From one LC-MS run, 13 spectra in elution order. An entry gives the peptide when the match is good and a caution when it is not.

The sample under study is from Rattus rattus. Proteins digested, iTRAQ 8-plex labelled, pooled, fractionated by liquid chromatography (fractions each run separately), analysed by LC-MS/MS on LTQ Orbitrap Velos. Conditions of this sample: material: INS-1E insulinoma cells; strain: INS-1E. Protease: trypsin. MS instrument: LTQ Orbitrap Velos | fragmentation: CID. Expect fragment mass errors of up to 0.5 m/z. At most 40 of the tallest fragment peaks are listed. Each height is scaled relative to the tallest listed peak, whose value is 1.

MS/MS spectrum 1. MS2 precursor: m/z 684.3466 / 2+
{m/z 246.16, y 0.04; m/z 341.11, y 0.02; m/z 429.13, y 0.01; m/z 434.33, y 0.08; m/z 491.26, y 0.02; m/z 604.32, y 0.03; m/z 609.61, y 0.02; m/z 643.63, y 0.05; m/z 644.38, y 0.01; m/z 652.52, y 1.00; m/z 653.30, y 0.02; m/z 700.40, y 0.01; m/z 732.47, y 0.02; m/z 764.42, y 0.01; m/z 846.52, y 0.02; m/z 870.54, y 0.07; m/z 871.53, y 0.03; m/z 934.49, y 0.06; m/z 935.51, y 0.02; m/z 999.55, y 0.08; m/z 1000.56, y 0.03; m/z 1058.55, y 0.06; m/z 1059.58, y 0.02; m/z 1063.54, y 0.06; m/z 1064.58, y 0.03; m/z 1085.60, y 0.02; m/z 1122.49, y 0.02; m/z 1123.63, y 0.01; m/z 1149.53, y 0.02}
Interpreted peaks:
- y2+, 246.16
- b1+, 434.33
- b2+, 491.26
- b3+, 604.32
- b4+, 732.47
- b5+, 846.52
- y8+, 934.49
- y8+ M+1, 935.51
- b7+, 1122.49
- b7+ M+1, 1123.63
Hits:
1. [iTRAQ8plex]-EGLQNM[Oxidation]EAR (highly likely)
PTMs: an iTRAQ 8-plex tag on the N-terminus and oxidation on M6
Cleavages seen: 6 of 8

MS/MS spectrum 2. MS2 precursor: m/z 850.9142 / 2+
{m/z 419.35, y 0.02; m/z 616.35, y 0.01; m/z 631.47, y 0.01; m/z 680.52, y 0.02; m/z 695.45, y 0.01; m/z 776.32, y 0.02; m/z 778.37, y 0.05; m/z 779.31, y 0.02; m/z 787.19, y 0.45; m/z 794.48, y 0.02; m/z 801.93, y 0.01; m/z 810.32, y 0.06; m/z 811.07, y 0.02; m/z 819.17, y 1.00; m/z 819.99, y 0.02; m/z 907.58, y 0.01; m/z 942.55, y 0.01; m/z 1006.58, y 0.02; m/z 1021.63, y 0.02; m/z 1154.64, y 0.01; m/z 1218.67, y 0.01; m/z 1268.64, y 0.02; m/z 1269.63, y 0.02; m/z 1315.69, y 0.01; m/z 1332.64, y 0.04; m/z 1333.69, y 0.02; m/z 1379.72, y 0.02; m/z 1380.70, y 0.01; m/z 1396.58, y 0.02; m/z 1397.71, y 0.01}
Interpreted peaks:
- b6+, 1021.63
- b9+, 1379.72
- b9+ M+1, 1380.70
Hits:
1. [iTRAQ8plex]-NM[Oxidation]EVQVTQEM[Oxidation]R (highly likely)
PTMs: an iTRAQ 8-plex tag on the N-terminus, oxidation on M2 and oxidation on M10
Cleavages seen: 2 of 10

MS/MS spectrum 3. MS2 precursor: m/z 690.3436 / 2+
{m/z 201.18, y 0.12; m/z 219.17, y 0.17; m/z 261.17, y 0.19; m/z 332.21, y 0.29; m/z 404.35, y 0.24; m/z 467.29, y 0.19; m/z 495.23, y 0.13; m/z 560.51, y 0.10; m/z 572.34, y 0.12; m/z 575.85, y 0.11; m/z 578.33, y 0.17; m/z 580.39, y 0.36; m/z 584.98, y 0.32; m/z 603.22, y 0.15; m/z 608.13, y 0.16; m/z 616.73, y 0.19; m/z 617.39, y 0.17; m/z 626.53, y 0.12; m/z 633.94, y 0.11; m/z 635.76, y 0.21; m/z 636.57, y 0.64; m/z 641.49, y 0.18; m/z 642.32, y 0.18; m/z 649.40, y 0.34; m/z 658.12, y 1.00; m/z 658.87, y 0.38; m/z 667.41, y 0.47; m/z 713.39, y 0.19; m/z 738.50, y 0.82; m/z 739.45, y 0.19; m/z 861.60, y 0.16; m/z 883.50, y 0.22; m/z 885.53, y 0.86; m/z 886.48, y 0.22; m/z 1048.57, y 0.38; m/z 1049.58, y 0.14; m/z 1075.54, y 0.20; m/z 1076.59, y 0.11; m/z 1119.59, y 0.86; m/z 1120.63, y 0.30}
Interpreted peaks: no ion series assigned
Hits: unknown

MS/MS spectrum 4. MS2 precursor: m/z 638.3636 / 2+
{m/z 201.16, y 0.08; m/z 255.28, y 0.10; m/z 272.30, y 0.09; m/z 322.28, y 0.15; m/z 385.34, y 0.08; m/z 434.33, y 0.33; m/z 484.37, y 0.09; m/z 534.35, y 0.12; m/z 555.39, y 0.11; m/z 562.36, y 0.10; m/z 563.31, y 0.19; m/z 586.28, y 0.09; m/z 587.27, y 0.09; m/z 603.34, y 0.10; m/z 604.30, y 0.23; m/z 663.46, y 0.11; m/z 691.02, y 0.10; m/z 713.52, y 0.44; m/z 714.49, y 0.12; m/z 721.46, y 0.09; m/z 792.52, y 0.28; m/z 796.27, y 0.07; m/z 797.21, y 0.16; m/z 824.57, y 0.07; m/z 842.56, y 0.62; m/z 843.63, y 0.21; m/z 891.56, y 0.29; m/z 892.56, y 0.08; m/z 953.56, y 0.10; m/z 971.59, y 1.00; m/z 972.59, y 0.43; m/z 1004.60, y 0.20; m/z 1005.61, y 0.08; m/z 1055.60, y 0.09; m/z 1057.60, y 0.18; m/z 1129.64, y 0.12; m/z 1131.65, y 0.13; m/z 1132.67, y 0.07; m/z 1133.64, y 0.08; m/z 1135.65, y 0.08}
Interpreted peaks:
- y2-NH3+, 255.28
- y2+, 272.30
- y3+, 385.34
- b1+, 434.33
- y4+, 484.37
- y5+, 555.39
- b2+, 563.31
- y7+, 713.52
- y7+ M+1, 714.49
- b4+, 721.46
- b5+, 792.52
- y8-H2O+, 824.57
- y8+, 842.56
- y8+ M+1, 843.63
- b6+, 891.56
- b6+ M+1, 892.56
- b7+, 1004.60
- b7+ M+1, 1005.61
Hits:
1. [iTRAQ8plex]-EESAAVLPR (almost certain)
PTMs: an iTRAQ 8-plex tag on the N-terminus
Cleavages seen: 6 of 8

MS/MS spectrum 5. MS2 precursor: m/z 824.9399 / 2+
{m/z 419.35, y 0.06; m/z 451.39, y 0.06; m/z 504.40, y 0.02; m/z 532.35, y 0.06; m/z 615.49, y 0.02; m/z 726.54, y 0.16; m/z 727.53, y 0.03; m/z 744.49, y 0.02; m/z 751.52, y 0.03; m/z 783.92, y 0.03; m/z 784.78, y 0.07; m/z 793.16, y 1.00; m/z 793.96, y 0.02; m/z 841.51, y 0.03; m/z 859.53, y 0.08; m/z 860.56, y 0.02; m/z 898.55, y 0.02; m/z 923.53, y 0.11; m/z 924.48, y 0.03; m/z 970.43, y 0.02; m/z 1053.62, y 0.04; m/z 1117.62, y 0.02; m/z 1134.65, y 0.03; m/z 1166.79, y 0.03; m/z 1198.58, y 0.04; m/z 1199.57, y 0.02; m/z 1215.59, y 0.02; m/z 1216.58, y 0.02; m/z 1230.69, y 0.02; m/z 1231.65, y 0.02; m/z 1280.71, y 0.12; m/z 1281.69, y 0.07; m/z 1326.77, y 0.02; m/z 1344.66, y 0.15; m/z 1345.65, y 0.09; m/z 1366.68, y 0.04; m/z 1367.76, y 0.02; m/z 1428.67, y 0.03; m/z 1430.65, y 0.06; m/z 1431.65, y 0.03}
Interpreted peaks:
- b1+, 419.35
- y1+, 451.39
- a2+, 504.40
- b2+, 532.35
- y3+, 726.54
- y3+ M+1, 727.53
- y4+, 841.51
- b5+, 923.53
- b5+ M+1, 924.48
- y5+, 970.43
- b6-NH3+, 1053.62
- y6+, 1117.62
- b7+, 1198.58
- b7+ M+1, 1199.57
- y7+, 1230.69
- y7+ M+1, 1231.65
Hits:
1. [iTRAQ8plex]-NLM[Oxidation]EDFQK[iTRAQ8plex] (almost certain)
PTMs: an iTRAQ 8-plex tag on the N-terminus, oxidation on M3 and an iTRAQ 8-plex tag on K8
Cleavages seen: 6 of 7

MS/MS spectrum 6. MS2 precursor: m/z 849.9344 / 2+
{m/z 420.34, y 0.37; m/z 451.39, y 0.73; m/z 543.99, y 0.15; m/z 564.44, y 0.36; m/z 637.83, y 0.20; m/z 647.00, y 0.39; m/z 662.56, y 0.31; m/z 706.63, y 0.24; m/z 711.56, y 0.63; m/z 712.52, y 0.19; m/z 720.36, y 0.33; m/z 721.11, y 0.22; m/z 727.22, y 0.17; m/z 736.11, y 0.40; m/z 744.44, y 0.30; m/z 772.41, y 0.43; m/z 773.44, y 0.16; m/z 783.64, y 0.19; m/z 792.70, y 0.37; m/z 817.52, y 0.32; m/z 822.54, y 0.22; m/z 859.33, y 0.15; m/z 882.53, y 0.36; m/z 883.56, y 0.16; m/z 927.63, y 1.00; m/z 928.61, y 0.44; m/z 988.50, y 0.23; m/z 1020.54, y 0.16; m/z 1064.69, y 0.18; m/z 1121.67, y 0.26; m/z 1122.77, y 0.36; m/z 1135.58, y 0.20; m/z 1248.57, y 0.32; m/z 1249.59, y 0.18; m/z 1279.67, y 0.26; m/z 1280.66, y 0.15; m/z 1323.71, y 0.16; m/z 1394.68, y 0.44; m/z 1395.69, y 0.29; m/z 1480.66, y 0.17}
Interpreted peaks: no ion series assigned
Hits: not identified

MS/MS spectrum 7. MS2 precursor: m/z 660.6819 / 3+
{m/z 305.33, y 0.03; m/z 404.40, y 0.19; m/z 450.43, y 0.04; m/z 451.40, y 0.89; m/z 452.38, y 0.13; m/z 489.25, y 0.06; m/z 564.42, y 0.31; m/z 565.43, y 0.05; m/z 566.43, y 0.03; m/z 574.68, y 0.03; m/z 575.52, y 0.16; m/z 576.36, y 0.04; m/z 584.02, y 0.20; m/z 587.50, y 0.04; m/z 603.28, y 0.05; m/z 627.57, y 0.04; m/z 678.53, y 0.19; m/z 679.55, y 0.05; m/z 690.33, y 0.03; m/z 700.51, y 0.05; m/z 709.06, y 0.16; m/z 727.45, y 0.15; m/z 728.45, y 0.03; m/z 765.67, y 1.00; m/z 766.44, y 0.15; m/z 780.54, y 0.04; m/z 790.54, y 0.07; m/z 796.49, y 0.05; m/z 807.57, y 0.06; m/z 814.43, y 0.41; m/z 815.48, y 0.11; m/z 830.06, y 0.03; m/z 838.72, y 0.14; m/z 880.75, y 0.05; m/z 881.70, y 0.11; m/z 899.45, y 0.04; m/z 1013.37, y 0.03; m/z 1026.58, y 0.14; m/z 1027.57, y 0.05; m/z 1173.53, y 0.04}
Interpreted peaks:
- b1+, 404.40
- y1+, 451.40
- y1+ M+1, 452.38
- b2+ or y2+, 564.42
- y7++, 584.02
- b7++, 587.50
- y8++, 627.57
- y3+, 678.53
- y3+ M+1, 679.55
- y9++ or b9++, 709.06
- b3+, 727.45
- b3+ M+1, 728.45
- b10++, 765.67
- y4-NH3+, 790.54
- b4-H2O+, 796.49
- y4+, 807.57
- b4+, 814.43
- b4+ M+1, 815.48
- b6+, 1026.58
- b6+ M+1, 1027.57
- b7+, 1173.53
Hits:
1. [iTRAQ8plex]-VC[Carbamidomethyl]YSPDFENLK[iTRAQ8plex] (almost certain)
PTMs: an iTRAQ 8-plex tag on the N-terminus, carbamidomethylation on C2 and an iTRAQ 8-plex tag on K11
Cleavages seen: 7 of 10

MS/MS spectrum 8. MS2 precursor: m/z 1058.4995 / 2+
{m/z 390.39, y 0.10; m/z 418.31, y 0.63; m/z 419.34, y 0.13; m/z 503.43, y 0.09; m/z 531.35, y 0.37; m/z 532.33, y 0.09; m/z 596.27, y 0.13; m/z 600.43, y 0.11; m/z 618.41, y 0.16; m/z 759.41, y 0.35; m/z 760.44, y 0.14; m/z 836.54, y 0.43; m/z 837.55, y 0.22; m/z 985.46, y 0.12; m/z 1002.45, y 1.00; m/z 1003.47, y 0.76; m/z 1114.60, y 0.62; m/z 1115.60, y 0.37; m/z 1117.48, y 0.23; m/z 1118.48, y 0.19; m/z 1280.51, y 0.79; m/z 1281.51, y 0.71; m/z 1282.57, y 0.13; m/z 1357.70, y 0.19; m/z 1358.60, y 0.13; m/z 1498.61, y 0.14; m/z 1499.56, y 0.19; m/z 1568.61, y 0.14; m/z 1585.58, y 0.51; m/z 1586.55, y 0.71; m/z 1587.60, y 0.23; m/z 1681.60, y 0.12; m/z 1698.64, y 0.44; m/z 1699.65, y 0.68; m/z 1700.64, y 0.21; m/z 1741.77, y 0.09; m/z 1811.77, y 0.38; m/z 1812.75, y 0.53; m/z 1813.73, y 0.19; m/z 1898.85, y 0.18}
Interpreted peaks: no ion series assigned
Hits: unknown

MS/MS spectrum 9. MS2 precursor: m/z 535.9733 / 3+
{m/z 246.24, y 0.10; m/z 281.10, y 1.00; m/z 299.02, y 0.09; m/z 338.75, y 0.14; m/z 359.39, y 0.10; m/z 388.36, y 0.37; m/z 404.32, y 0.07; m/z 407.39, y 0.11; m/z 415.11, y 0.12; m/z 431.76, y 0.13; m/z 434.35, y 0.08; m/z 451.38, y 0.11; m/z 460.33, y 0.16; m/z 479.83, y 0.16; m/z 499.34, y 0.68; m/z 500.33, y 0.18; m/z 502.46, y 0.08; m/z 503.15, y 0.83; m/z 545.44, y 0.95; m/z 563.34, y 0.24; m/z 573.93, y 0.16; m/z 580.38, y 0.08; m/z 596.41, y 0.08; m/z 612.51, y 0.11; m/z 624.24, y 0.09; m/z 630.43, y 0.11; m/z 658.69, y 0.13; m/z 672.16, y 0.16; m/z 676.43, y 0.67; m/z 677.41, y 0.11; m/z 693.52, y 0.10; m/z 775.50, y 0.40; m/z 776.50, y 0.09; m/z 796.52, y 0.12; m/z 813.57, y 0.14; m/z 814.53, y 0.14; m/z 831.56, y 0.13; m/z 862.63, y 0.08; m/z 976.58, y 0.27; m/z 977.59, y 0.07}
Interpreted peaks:
- y2+, 246.24
- y3+, 359.39
- b4++, 388.36
- y8-H2O++, 407.39
- b1+, 434.35
- y4+, 460.33
- b6-H2O++, 479.83
- y5-H2O+, 499.34
- b7++, 545.44
- b2+, 563.34
- b8++, 573.93
- b9++, 624.24
- y6+, 630.43
- b10-H2O++, 672.16
- b3+, 676.43
- b3+ M+1, 677.41
- b4+, 775.50
- b4+ M+1, 776.50
- y8-NH3+, 814.53
- y8+, 831.56
- b5+, 862.63
- b6+, 976.58
- b6+ M+1, 977.59
Hits:
1. [iTRAQ8plex]-EELVSNLGTIAR (almost certain)
PTMs: an iTRAQ 8-plex tag on the N-terminus
Cleavages seen: 10 of 11

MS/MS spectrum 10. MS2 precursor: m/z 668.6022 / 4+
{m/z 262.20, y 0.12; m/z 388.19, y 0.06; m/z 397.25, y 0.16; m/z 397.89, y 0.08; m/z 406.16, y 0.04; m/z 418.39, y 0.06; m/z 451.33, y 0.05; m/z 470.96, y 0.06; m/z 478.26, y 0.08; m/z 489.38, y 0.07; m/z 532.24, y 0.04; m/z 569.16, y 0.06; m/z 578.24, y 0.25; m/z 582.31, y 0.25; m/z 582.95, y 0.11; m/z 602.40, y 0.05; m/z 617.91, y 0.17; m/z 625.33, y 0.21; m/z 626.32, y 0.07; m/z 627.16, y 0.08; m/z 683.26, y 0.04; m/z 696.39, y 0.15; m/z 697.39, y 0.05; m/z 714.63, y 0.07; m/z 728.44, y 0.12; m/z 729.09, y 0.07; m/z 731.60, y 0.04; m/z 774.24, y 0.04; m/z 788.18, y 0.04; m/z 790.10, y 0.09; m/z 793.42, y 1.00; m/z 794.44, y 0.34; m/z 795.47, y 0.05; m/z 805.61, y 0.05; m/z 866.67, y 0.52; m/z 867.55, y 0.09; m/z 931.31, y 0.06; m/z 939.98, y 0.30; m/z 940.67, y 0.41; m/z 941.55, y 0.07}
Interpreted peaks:
- y2+, 262.20
- y7++, 397.25
- b1+, 418.39
- y8++, 470.96
- y4+, 478.26
- b2+, 489.38
- b5++, 582.31
- b3+, 602.40
- y5+, 625.33
- y5+ M+1, 626.32
- y6+, 696.39
- y6+ M+1, 697.39
- b7++ or y15+++, 728.44
- b4+, 731.60
- y7+, 793.42
- y7+ M+1, 794.44
- b9++, 866.67
- b10++, 939.98
Hits:
1. [iTRAQ8plex]-LALEK[iTRAQ8plex]YEEM[Oxidation]FPAFTDSR (almost certain)
PTMs: an iTRAQ 8-plex tag on the N-terminus, an iTRAQ 8-plex tag on K5 and oxidation on M9
Cleavages seen: 11 of 16

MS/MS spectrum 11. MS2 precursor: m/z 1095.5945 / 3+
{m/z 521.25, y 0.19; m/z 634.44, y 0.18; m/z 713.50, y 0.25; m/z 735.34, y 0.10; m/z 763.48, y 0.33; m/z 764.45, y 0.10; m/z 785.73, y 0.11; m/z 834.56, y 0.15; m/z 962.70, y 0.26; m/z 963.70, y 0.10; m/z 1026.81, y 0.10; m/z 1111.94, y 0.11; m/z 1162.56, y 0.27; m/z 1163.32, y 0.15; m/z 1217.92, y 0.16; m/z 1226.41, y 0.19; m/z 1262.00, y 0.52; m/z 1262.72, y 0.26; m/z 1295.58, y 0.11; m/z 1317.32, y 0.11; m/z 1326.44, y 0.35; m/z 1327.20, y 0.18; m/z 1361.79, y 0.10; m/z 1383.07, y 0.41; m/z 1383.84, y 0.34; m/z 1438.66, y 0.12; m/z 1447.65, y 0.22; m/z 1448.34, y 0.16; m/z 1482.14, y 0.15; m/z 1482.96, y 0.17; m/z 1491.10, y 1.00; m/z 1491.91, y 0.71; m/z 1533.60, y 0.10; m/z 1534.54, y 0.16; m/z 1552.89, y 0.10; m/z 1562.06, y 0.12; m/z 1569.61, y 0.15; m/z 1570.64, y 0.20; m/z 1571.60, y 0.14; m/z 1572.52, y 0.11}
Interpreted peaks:
- b2+, 521.25
- b3+, 634.44
- y7+, 713.50
- b4+, 763.48
- b4+ M+1, 764.45
- y15++, 785.73
- b5+, 834.56
- y18++ or b6+, 962.70
- y19++, 1026.81
- y21++, 1111.94
- y22++, 1162.56
- y23++, 1226.41
- y24++, 1262.00
- y25-H2O++, 1317.32
- y25++, 1326.44
- b10+, 1361.79
- y26++, 1383.07
- y27++, 1447.65
- y15-NH3+, 1552.89
Hits:
1. [iTRAQ8plex]-SELEAQTGLQILQTGVGQREESAAVLPR (highly likely)
PTMs: an iTRAQ 8-plex tag on the N-terminus
Cleavages seen: 11 of 27

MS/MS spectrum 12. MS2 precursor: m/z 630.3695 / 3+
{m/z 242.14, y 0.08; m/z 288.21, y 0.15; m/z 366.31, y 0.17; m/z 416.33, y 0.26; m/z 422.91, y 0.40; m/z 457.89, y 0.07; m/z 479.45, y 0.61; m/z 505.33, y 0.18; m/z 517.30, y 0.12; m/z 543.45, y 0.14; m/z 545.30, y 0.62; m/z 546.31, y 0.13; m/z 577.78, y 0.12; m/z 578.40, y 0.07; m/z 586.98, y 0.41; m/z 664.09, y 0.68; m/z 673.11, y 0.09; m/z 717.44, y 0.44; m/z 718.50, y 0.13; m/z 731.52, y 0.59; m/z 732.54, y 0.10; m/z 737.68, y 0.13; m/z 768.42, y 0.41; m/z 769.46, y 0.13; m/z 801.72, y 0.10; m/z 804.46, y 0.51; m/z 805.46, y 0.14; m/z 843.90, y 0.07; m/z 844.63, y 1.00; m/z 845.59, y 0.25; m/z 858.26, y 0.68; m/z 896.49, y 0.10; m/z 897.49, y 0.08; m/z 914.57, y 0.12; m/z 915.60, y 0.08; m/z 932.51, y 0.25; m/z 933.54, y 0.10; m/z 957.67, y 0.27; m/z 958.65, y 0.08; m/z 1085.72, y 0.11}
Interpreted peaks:
- y2+, 288.21
- b4++, 366.31
- y3+, 416.33
- b5++, 422.91
- y8-H2O++, 457.89
- b6++, 479.45
- b2+, 505.33
- b7++, 543.45
- y4+, 545.30
- y4+ M+1, 546.31
- b8++, 586.98
- b10-H2O++, 664.09
- b10++, 673.11
- y6+, 717.44
- y6+ M+1, 718.50
- b4+, 731.52
- b4+ M+1, 732.54
- b11++, 737.68
- b12++, 801.72
- y7+, 804.46
- y7+ M+1, 805.46
- b5+, 844.63
- b5+ M+1, 845.59
- b13++, 858.26
- y8+, 932.51
- y8+ M+1, 933.54
- b6+, 957.67
- b6+ M+1, 958.65
- b7+, 1085.72
Hits:
1. [iTRAQ8plex]-AELLLLQSTAEQLR (almost certain)
PTMs: an iTRAQ 8-plex tag on the N-terminus
Cleavages seen: 10 of 13

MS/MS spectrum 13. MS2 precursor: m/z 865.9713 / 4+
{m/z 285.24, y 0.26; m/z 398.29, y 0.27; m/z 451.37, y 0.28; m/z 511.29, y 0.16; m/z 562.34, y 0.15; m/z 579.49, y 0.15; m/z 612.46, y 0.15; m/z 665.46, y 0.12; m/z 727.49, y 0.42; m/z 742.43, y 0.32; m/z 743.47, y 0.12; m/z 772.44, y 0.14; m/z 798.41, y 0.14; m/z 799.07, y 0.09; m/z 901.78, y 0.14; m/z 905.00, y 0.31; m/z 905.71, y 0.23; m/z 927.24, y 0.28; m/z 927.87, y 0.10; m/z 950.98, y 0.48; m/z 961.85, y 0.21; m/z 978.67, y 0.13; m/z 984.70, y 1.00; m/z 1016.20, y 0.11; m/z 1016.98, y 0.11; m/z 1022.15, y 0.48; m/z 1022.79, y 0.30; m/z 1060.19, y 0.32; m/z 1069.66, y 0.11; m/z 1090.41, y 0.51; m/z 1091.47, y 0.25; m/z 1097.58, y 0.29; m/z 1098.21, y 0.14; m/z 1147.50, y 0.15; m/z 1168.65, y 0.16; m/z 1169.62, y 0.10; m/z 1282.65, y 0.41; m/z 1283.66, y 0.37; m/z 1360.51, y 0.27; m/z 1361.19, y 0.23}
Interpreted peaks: no ion series assigned
Hits: no peptide assigned